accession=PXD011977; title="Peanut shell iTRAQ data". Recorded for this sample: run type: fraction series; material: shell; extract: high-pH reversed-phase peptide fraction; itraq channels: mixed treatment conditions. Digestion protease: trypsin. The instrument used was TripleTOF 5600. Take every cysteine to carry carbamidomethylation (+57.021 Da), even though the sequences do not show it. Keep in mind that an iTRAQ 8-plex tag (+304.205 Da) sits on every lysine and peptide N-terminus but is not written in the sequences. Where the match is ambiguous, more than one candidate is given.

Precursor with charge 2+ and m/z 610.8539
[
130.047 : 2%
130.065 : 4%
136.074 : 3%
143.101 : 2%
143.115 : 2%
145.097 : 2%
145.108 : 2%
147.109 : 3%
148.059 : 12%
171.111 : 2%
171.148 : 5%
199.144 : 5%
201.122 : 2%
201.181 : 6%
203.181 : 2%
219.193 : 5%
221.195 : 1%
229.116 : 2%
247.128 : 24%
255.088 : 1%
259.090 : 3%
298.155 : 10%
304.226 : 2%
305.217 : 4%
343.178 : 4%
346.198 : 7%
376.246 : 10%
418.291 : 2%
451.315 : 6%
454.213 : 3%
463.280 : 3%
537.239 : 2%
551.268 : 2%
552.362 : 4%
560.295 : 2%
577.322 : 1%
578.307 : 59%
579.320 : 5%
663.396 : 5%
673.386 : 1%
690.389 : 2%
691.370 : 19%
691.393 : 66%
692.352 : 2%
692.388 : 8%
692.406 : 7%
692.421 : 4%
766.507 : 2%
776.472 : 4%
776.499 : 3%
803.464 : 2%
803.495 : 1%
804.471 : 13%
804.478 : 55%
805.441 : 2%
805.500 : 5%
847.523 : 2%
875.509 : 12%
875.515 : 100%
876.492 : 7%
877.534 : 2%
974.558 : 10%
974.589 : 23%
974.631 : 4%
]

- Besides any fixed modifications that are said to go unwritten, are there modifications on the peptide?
  No, nothing to report.

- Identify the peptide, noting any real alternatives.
  ASDLLAVVE
Assignment confidence: high, 99%

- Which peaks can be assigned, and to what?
  130.05 (y1-H2O) | 148.06 (y1) | 171.15 (VV-CO internal) | 199.14 (VV internal) | 229.12 (y2-H2O) | 247.13 (y2) | 346.20 (y3) | 376.25 (b1) | 463.28 (b2) | 560.30 (b3-H2O) | 578.31 (b3) | 663.40 (a4) | 673.39 (b4-H2O) | 691.39 (b4) | 804.48 (b5) | 847.52 (a6) | 875.52 (b6) | 974.59 (b7)

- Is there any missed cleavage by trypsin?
  No site was missed.

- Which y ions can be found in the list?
  y1, y2 and y3.

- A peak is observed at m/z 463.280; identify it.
  Peak m/z 463.280 -> b2: the first 2 residues (AS), charge 1+.